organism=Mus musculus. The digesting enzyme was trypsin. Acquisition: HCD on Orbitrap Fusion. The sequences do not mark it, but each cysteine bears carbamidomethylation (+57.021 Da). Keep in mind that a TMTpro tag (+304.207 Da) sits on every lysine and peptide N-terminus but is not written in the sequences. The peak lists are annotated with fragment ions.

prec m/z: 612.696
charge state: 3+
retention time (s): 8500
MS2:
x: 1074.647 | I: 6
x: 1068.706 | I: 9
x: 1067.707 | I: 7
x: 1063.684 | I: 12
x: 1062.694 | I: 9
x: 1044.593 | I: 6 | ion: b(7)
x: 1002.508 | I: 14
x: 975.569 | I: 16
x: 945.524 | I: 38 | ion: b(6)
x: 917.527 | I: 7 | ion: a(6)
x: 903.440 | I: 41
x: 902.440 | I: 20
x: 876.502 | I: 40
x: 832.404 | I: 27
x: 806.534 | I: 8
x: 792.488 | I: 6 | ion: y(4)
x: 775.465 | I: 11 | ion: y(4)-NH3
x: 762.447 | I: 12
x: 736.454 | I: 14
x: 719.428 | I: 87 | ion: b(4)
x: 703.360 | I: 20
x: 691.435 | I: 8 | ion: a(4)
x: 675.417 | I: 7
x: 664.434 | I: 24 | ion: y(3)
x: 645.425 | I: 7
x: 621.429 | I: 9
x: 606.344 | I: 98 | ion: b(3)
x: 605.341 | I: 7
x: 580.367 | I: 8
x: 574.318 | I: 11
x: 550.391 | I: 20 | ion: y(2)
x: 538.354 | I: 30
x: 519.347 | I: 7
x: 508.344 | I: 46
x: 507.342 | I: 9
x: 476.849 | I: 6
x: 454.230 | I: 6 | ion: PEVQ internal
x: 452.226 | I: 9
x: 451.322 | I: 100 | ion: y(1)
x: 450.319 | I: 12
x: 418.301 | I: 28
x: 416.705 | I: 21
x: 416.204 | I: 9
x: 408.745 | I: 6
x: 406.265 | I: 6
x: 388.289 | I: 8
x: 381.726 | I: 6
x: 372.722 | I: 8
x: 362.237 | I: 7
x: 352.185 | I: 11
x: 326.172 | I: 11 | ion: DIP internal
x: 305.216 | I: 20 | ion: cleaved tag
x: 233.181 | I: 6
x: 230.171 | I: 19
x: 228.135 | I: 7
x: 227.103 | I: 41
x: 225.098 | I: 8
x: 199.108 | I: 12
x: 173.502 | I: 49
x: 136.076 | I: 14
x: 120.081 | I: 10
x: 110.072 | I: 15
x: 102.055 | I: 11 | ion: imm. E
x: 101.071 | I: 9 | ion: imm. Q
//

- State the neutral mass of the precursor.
  Mass (neutral) 1835.066 Da, computed as (m/z − 1.00728) × 3.

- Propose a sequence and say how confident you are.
  SVDIPEVQNVK (99%)
Further peaks fit a co-eluting peptide: GPDEEAVVDLGK (3+, m/z 613.01): 508.34 is y(2), 574.32 is b(3), 621.43 is y(3), 703.36 is b(4), 736.45 is y(4), 832.40 is b(5), 903.44 is b(6), 1002.51 is b(7)